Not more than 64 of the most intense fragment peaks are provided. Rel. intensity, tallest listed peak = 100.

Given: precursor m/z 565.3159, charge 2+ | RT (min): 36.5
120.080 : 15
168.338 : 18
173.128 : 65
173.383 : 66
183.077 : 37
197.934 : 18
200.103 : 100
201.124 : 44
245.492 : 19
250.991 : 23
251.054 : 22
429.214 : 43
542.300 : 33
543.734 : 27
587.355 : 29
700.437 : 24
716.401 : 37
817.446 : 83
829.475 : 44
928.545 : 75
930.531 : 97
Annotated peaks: 817.446: y6; 930.531: y7 +I; 200.103: b2 +AQ; 183.077: b2-17; 429.214: int IWE; 542.300: int IWEL
What it could be:
1. AQIWELIEK (prob. 0.90)
Chemical formula: C53H84N12O15
Monoisotopic mass: 1128.6179 Da
Precursor error: -0.6 ppm
Intensity explained: 43%
Bond coverage: 2 of 8
Protein: Aerobic cobaltochelatase subunit CobN (cobN, A0A0D8FQX3)
Position in protein: 605-613
Species: Ferrimicrobium acidiphilum
Precursor neutral mass: 1128.617 Da
Order taken from the database: A1-Q2, W4-K9

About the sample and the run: Sample from Ferrimicrobium acidiphilum DSM 19497. The sample: strain: DSM 19497; material: cells. The digesting enzyme was trypsin. The instrument in this experiment was Orbitrap Fusion; ions were fragmented by HCD.